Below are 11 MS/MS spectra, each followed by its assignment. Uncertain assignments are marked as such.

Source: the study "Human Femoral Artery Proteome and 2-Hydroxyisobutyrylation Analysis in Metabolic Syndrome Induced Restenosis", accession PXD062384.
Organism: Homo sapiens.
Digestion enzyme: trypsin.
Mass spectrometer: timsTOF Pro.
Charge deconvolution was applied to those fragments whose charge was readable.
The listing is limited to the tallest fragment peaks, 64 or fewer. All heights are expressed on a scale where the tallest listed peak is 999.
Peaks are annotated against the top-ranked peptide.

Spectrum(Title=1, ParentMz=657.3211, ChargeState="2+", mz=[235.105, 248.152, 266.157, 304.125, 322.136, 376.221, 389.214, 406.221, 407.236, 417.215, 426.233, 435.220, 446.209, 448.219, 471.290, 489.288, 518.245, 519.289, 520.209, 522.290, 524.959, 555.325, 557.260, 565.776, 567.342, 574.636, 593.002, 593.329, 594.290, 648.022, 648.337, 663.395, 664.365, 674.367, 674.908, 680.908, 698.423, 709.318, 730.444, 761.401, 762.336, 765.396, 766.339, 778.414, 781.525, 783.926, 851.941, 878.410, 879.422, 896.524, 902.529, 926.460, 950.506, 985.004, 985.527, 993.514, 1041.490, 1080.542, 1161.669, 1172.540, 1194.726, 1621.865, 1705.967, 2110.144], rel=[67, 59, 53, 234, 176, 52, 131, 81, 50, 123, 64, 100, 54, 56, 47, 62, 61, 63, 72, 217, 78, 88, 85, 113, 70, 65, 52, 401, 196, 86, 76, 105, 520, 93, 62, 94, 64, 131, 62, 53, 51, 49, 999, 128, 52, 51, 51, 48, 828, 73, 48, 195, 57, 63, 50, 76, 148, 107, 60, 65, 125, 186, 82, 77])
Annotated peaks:
594.290	y(5)
709.318	y(6)
766.339	y(7)
879.422	y(8)
235.105	b(2)
322.136	b(3)
435.220	b(4)
304.125	b(3)-H2O
417.215	b(4)-H2O
First choice: SFSIIGDFQN(+0.98)GK, fairly confident, 90%; else SFSIIGDFQ(+0.98)NGK, doubtful, 5%
Same sequence; the site is what is uncertain.
Precursor neutral mass: 1312.628 Da

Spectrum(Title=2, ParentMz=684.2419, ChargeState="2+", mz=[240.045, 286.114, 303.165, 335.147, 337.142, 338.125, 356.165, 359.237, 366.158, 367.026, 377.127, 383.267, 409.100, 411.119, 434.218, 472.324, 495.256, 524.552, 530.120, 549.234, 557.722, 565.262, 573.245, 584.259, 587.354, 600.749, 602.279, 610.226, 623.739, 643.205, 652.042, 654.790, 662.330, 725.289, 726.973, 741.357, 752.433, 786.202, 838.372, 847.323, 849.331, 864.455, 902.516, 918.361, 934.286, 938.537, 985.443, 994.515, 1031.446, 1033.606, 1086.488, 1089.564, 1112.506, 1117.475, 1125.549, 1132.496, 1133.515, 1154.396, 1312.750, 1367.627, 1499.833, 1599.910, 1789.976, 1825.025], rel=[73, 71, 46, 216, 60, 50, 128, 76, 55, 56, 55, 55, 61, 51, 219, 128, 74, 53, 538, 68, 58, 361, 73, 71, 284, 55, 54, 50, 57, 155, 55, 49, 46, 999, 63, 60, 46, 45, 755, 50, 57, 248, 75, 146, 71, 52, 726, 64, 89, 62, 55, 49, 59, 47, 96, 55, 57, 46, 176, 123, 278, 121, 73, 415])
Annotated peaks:
335.147	y(2)
434.218	y(3)
565.262	y(4)
725.289	y(5)
838.372	y(6)
985.443	y(7)
573.245	y(8)++
530.120	b(3)
643.205	b(4)
934.286	b(6)
First choice: C(+119.00)C(+57.02)FLC(+57.02)MVC(+57.02)R, fairly confident, 90%
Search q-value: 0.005
Precursor neutral mass: 1366.469 Da

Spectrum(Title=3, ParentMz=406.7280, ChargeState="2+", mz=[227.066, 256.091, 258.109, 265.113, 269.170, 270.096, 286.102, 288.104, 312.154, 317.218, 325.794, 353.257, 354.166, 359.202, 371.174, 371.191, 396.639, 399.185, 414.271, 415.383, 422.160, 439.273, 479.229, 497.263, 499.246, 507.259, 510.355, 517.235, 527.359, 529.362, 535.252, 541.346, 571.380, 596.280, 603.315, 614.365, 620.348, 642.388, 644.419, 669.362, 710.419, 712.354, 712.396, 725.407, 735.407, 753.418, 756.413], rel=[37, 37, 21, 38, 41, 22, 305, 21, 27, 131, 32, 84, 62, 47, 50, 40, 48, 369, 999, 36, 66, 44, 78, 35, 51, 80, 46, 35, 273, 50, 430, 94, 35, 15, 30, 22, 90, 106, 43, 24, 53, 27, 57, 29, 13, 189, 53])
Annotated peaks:
317.218	y(3)
414.271	y(4)
527.359	y(5)
642.388	y(6)
725.407	y(7)
286.102	b(3)
399.185	b(4)
535.252	b(6)-H2O
258.109	a(3)
371.191	a(4)
312.154	internal T(-18.01)DL
First choice: ST(-18.01)DLPGLK, tentative, 50%; else S(-18.01)TDLPGLK, doubtful, 35%
Same sequence; the site is what is uncertain.
Precursor neutral mass: 811.441 Da

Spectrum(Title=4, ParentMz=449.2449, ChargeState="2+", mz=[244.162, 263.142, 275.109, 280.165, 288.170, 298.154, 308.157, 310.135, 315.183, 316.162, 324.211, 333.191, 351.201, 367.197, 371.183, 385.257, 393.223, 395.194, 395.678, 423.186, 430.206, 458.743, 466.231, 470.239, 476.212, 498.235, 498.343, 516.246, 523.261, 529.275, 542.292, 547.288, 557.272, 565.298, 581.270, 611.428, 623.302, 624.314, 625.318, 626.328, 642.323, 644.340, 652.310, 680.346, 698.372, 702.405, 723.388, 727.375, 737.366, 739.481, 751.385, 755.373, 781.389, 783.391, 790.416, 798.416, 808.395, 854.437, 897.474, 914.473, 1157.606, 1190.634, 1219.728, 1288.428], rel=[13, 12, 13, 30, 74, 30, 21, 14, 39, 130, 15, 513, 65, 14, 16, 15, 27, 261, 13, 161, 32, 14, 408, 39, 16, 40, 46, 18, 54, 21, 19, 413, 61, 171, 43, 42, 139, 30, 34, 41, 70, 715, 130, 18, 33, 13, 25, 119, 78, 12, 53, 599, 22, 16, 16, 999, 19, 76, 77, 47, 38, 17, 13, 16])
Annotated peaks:
333.191	y(2)
547.288	y(4)
644.340	y(5)
727.375	y(6)
798.416	y(7)
351.201	b(4)
565.298	b(6)
751.385	b(7)
315.183	y(2)-H2O
316.162	y(2)-NH3
430.206	y(3)-H2O
529.275	y(4)-H2O
626.328	y(5)-H2O
781.389	y(7)-NH3
280.165	internal T(-18.01)PV
395.194	internal T(-18.01)PVD
498.235	internal PVDW
First choice: VAT(-18.01)PVDWK, fairly confident, 90%
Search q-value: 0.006
Precursor neutral mass: 896.475 Da

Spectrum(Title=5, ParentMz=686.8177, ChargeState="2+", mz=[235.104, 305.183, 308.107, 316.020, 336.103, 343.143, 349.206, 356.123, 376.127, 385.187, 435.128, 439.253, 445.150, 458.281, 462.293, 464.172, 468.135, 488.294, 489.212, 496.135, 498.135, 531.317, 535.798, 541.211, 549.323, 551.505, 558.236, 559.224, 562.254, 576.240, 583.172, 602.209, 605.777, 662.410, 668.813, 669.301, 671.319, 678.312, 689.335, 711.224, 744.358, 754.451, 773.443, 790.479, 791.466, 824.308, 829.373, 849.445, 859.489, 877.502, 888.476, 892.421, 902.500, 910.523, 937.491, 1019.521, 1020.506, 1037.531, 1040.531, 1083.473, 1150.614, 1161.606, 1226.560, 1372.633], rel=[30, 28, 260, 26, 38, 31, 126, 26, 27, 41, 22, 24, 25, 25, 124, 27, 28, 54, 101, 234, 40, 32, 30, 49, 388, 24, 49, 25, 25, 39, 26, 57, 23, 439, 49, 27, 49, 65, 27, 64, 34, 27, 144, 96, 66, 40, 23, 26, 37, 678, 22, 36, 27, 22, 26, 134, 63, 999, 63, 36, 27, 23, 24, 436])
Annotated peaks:
349.206	y(3)
462.293	y(4)
549.323	y(5)
662.410	y(6)
790.479	y(7)
877.502	y(8)
439.253	y(8)++
1037.531	y(9)
1150.614	y(10)
336.103	b(2)
496.135	b(3)
583.172	b(4)
711.224	b(5)
824.308	b(6)
531.317	y(5)-H2O
773.443	y(7)-NH3
859.489	y(8)-H2O
1019.521	y(9)-H2O
1020.506	y(9)-NH3
308.107	a(2)
468.135	a(3)
678.312	parent-NH3++
1372.633	parent
376.127	internal C(+57.02)SQ
489.212	internal IC(+57.02)SQ
First choice: C(+119.00)IC(+57.02)SQLSLTTK, fairly confident, 90%
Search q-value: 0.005
Precursor neutral mass: 1371.621 Da

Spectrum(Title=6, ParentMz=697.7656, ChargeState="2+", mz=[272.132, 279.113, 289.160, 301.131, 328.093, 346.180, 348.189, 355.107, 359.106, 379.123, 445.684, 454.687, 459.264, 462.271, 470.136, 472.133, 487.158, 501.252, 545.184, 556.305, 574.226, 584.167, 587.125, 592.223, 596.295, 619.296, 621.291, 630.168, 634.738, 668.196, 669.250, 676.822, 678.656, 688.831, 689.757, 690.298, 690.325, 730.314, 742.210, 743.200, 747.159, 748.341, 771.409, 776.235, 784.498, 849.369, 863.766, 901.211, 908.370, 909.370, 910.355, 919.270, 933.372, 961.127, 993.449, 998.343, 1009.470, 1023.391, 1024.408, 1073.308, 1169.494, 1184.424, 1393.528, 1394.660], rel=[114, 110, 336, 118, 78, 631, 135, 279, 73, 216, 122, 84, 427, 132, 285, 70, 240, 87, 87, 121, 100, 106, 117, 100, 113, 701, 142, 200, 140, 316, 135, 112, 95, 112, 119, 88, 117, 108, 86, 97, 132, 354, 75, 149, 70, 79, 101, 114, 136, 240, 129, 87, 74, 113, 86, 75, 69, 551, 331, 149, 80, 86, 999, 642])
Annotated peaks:
289.160	y(3)
346.180	y(4)
459.264	y(5)
619.296	y(6)
748.341	y(7)
908.370	y(8)
454.687	y(8)++
1023.391	y(9)
592.223	y(10)++
487.158	b(4)
776.235	b(6)
272.132	y(3)-NH3
445.684	y(8)-H2O++
355.107	b(3)-NH3
470.136	b(4)-NH3
630.168	b(5)-NH3
First choice: (+26.02)-QGC(+57.02)DC(+57.02)EC(+57.02)LGGGR, leaning, 80%
Precursor neutral mass: 1393.517 Da

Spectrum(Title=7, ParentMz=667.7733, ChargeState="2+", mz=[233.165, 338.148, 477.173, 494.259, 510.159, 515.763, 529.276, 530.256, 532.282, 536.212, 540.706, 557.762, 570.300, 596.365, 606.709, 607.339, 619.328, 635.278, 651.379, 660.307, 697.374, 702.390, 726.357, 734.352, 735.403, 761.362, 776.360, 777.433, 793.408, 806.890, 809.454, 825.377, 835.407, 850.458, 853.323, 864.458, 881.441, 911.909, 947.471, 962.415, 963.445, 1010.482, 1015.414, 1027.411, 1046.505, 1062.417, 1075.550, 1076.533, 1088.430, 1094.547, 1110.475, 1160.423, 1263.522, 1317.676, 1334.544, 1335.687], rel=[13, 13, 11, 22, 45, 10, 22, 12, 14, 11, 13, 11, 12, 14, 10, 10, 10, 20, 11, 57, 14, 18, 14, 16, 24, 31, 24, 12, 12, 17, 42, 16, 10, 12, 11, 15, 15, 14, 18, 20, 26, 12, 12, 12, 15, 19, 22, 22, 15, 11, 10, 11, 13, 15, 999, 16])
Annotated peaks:
825.377	y(7)
962.415	y(8)
1263.522	y(10)
510.159	b(4)
1160.423	b(10)
660.307	y(6)-H2O
1027.411	b(9)-H2O
1334.544	parent
First choice: AWDDFFPGSDR with a sodium ion in place of a proton (+21.982 Da) (unlocalised), doubtful, 30%
Precursor neutral mass: 1333.532 Da

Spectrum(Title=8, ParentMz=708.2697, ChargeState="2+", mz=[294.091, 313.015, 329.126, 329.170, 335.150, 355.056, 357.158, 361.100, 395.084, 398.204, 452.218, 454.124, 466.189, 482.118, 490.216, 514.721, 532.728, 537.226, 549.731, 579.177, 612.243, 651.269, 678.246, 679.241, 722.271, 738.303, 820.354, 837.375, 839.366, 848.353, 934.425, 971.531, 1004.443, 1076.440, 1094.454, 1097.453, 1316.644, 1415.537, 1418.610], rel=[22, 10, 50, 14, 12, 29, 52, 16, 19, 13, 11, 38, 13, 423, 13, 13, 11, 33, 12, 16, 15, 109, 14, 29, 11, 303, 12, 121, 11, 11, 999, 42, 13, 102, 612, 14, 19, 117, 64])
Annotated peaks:
335.150	y(2)
466.189	y(3)
537.226	y(4)
651.269	y(5)
738.303	y(6)
837.375	y(7)
934.425	y(8)
1094.454	y(9)
482.118	b(3)
579.177	b(4)
678.246	b(5)
820.354	y(7)-NH3
1076.440	y(9)-H2O
294.091	a(2)
454.124	a(3)
1415.537	parent
357.158	internal VC(+57.02)P
398.204	internal PVSN
First choice: C(+119.00)VC(+57.02)PVSNAMC(+57.02)R, fairly confident, 85%
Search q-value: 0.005
Precursor neutral mass: 1414.525 Da

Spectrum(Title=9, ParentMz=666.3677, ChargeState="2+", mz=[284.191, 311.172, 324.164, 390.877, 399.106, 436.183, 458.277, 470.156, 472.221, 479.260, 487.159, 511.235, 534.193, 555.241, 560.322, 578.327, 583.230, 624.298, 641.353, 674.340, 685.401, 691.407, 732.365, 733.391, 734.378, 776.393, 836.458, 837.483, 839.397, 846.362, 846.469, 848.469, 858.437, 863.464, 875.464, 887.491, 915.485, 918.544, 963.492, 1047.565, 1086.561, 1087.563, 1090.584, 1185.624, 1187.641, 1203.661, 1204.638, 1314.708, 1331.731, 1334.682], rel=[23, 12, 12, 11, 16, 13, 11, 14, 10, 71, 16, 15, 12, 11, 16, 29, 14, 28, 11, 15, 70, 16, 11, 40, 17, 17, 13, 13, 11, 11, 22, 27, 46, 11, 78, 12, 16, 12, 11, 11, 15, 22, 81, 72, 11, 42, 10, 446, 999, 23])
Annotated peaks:
1090.584	y(11)
1203.661	y(12)
436.183	b(4)
776.393	b(7)
875.464	b(8)
1086.561	b(11)
1185.624	b(12)
858.437	b(8)-NH3
1331.731	parent
First choice: QIGDNLIVPGGVK with a sodium ion in place of a proton (+21.982 Da); the site is not settled, tentative, 40%
Precursor neutral mass: 1330.721 Da

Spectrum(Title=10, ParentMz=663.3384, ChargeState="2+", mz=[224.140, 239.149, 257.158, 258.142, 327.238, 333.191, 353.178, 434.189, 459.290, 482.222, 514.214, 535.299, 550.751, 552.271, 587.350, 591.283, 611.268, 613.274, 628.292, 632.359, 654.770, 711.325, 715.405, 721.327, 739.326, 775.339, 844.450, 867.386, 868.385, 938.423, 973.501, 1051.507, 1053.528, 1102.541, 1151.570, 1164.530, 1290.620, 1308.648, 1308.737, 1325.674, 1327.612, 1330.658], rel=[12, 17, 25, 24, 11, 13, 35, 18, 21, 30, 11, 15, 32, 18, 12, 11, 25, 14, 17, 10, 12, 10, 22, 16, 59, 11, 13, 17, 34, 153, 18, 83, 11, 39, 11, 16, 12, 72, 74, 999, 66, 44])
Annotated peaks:
459.290	y(4)
587.350	y(5)
715.405	y(6)
844.450	y(7)
973.501	y(8)
353.178	b(3)
482.222	b(4)
611.268	b(5)
739.326	b(6)
867.386	b(7)
938.423	b(8)
1051.507	b(9)
258.142	y(2)-NH3
224.140	b(2)-H2O
721.327	b(6)-H2O
711.325	a(6)
1325.674	parent
First choice: QLE(-18.01)EEQQALQK, tentative, 45%
Precursor neutral mass: 1324.662 Da

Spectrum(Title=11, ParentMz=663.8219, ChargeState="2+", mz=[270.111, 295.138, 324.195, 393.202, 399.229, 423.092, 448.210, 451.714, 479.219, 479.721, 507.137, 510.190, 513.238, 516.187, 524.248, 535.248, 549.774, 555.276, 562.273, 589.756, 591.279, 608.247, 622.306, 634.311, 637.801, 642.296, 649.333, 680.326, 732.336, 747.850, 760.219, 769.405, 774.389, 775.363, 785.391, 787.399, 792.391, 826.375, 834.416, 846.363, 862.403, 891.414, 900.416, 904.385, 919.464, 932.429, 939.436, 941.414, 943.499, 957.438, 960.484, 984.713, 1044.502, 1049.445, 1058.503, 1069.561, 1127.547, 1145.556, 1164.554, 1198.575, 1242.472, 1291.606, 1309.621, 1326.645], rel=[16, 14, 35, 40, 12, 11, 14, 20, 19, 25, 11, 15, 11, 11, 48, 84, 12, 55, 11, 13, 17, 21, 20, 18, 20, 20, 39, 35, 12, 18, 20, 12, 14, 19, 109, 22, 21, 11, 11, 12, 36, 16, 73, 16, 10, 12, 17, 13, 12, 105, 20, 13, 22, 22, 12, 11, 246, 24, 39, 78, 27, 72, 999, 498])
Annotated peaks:
448.210	y(4)
535.248	y(5)
785.391	y(7)
393.202	y(7)++
900.416	y(8)
957.438	y(9)
479.219	y(9)++
1127.547	y(11)
1198.575	y(12)
792.391	b(8)
939.436	y(9)-H2O
555.276	y(11)-H2O++
591.279	y(12)-NH3++
524.248	b(6)-H2O
774.389	b(8)-H2O
775.363	b(8)-NH3
862.403	b(9)-NH3
1326.645	parent
First choice: QAGLGN(+0.98)HLSGSER, confident, 99%
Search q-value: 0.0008
Precursor neutral mass: 1325.629 Da